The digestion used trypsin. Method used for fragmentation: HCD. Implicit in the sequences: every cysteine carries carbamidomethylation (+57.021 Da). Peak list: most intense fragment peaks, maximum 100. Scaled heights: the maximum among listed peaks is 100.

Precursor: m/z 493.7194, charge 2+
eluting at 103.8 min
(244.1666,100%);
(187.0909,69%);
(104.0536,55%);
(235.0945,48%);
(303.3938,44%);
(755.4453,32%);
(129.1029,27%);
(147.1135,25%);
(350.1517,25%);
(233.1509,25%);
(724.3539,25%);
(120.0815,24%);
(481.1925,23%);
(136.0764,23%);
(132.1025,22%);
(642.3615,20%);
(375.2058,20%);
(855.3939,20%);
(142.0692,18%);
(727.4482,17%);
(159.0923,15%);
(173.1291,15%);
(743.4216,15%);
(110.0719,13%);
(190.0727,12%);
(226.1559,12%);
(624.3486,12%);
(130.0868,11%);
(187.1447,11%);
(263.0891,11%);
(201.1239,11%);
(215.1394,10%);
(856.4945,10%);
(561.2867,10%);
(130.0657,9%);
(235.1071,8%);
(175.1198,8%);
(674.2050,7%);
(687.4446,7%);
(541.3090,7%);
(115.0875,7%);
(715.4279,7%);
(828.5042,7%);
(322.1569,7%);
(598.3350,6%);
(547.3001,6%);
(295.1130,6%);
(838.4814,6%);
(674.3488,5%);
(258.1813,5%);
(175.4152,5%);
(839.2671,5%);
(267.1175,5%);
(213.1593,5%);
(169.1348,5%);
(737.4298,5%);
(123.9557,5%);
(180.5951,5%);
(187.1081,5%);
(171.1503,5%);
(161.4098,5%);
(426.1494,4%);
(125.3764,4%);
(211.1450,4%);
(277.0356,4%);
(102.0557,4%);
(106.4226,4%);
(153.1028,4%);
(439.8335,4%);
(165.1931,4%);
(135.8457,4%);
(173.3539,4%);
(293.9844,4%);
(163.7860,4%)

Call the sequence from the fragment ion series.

Converting the precursor at m/z 493.7194 (2+) to neutral mass gives 985.424 Da.

y series, read from the C-terminus, beginning at water plus a proton (19.018):
y1 147.1135: +128.0957 = K
y2 244.1666: +97.0531 = P
y3 375.2058: +131.0392 = M
y4 561.2867: +186.0809 = W
y5 724.3539: +163.0672 = Y
y6 855.3939: +131.0400 = M
Whole peptide (MH+) minus the last y ion: 131.04 = M

Starting from a proton (1.007), the b series reads from the N-terminus:
b2 263.0891: +262.0818 = a gap consistent with D + F, or D + M(+15.99), or M + M
b3 426.1494: +163.0603 = Y

Match = MMYWMPK, mass (calc.) = 985.422 Da.

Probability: 99%
Explained peaks: M immonium (104.0536), y1-H2O (129.1029), y1-NH3 (130.0868), Y immonium (136.0764), y1 (147.1135), W immonium (159.0923), y2-H2O (226.1559), a2 (235.0945), y2 (244.1666), b2 (263.0891), y3 (375.2058), b3 (426.1494), internal MYW (481.1925), y4 (561.2867), y5 (724.3539), y6 (855.3939)